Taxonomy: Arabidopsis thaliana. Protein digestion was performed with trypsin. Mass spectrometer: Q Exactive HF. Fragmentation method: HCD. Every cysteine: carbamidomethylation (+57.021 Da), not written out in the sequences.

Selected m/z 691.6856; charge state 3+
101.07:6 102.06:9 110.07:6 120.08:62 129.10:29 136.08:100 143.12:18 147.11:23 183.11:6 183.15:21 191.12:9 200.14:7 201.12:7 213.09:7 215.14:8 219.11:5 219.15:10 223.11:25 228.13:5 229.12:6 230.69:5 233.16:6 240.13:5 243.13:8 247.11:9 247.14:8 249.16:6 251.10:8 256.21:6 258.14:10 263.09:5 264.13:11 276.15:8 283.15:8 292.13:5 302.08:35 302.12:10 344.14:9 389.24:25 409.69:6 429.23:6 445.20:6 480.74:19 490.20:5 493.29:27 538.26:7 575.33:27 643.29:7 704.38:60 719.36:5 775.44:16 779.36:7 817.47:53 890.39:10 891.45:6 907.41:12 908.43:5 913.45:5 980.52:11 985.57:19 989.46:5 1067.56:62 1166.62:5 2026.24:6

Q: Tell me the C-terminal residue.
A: Lysine (K)

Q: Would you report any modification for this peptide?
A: Negative.

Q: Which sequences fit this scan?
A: QYSEKEAAVSYLESVIEK
Estimated confidence: 99%

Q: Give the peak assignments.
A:
136.08: immonium Y
1067.56: y9
704.38: y6
817.47: y7
129.10: y1-H2O
575.33: y5
223.11: int. YS-CO
389.24: y3
147.11: y1
907.41: b8
264.13: a2
980.52: y8
890.39: b8-NH3
258.14: y2-H2O
102.06: immonium E
243.13: int. LE
215.14: int. LE-CO
276.15: y2
251.10: int. YS
538.26: b10-H2O²⁺
891.45: y16²⁺
445.20: b8-H2O²⁺
409.69: b7-H2O²⁺
101.07: a1
429.23: int. LESV
292.13: b2
989.46: b9-NH3
1166.62: y10